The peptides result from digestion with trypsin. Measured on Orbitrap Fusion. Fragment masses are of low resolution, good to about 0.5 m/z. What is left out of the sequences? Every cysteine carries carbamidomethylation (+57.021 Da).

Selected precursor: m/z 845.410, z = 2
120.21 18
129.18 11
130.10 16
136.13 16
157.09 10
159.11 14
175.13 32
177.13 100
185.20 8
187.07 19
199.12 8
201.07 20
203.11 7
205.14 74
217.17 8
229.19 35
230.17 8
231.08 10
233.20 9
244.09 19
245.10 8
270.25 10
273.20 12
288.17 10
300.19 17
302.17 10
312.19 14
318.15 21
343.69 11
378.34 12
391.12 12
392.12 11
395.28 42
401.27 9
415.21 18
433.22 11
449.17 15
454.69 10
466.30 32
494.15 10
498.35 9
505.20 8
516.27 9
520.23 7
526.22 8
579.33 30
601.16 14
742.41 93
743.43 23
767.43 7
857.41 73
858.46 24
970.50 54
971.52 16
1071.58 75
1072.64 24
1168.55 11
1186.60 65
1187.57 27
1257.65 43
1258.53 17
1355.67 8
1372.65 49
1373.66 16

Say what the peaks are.
y1 +R at 175.13, y3 +GY at 395.28, y4 +A at 466.30, y5 +L at 579.33, y6 +Y at 742.41, y7 +D at 857.41, y8 +L at 970.50, y9 +T at 1071.58, y10 +D at 1186.60, y11 +A at 1257.65, y12 +D at 1372.65, b2 +GF at 205.14, b3 +L at 318.15, b4 +D at 433.22, y1-H2O at 157.09, y4-NH3 at 449.17, y10-H2O at 1168.55, y12-NH3 at 1355.67, b2-H2O at 187.07, b3-H2O at 300.19, b4-H2O at 415.21, a2 at 177.13, imm(F) at 120.21, imm(Y) at 136.13, y7 isotope at 858.46, y8 isotope at 971.52, y9 isotope at 1072.64, y10 isotope at 1187.57, y11 isotope at 1258.53, y12 isotope at 1373.66

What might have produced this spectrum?
GFLDADTLDYLAGYR, high, 99%

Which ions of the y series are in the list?
y1, y3, y4, y5, y6, y7, y8, y9, y10, y11 and y12.

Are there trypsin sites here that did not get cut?
It has none.

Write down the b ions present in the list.
b2, b3 and b4.